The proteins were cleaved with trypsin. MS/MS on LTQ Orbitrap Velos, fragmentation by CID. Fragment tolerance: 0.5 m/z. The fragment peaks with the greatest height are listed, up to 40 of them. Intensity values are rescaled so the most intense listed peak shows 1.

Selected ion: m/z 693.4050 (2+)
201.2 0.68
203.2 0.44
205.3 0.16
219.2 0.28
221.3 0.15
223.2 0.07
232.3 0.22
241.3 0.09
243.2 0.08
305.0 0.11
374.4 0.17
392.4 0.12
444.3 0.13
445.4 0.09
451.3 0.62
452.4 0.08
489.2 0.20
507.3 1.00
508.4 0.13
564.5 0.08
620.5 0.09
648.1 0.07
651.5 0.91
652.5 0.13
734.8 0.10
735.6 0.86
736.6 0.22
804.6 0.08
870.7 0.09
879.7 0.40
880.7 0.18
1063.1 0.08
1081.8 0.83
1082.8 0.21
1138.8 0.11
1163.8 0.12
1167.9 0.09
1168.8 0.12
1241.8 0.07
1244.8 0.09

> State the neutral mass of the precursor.
Neutral mass = 2 × (m/z − 1.00728) = 1384.795 Da.

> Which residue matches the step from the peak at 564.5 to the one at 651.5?
The residue mass of serine (S) is 87.0, which matches the gap of 87.0.

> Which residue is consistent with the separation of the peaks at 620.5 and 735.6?
The interval measures 115.1 and matches aspartate (D), residue mass 115.0.

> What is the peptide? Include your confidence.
{"(+304.21)-SDLDSLK(+304.21)": "secure"}

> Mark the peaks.
b1+ 392.4 | y1+ 451.3 | y1+ 13C 452.4 | b2+ 507.3 | b2+ 13C 508.4 | y2+ 564.5 | b3+ 620.5 | y3+ 651.5 | y3+ 13C 652.5 | b4+ 735.6 | b4+ 13C 736.6 | b5-H2O+ 804.6 | y5+ 879.7 | y5+ 13C 880.7

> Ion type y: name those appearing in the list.
y1, y2, y3 and y5.

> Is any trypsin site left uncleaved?
No missed cleavages.